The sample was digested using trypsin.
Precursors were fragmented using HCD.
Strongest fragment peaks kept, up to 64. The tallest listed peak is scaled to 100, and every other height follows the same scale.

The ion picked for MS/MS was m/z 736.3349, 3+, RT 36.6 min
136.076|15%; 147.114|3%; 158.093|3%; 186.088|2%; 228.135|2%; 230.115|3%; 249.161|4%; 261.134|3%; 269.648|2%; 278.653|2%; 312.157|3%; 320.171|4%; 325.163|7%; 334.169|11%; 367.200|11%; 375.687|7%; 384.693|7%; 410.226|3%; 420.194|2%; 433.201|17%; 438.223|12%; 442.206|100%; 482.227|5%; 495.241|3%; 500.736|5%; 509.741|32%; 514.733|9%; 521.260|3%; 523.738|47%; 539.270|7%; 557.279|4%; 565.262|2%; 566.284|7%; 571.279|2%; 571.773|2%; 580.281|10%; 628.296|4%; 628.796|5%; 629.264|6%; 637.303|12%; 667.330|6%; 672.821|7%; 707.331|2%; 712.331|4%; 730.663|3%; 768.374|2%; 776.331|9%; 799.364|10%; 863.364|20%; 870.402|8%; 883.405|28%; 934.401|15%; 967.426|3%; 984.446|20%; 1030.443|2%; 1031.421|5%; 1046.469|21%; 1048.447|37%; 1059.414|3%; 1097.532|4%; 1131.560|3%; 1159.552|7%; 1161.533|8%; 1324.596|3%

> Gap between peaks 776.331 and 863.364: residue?
Between the peaks lies a gap of 87.033, matching serine (S), for which the residue mass is 87.032.

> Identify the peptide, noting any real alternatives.
RSGHTQTDYINASFM[+15.9949]DGYK (confidence 0.99)

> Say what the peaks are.
mz,ion
147.114,y1
367.200,y3
482.227,y4
629.264,y5
776.331,y6
863.364,y7
934.401,y8
1048.447,y9
1161.533,y10
1324.596,y11
438.223,b4
539.270,b5
667.330,b6
334.169,b6++
768.374,b7
384.693,b7++
883.405,b8
442.206,b8++
1046.469,b9
523.738,b9++
1159.552,b10
580.281,b10++
637.303,b11++
672.821,b12++
565.262,y5-CH4SO
712.331,y6-CH4SO
799.364,y7-CH4SO
870.402,y8-CH4SO
984.446,y9-CH4SO
1030.443,y9-H2O
1031.421,y9-NH3
1097.532,y10-CH4SO
521.260,b5-H2O
261.134,b5-H2O++
325.163,b6-H2O++
375.687,b7-H2O++
433.201,b8-H2O++
514.733,b9-H2O++
571.279,b10-H2O++
571.773,b10-NH3++
628.296,b11-H2O++
707.331,b13-H2O++
410.226,a4
1131.560,a10
730.663,precursor-NH3+++
158.093,int NA-CO
186.088,int NA
228.135,int IN
230.115,int TQ
136.076,immonium Y
628.796,b11-H2O++ isotope

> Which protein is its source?
Tyrosine-protein phosphatase non-receptor type 9 (PTPN9, P43378), residues 349 to 367.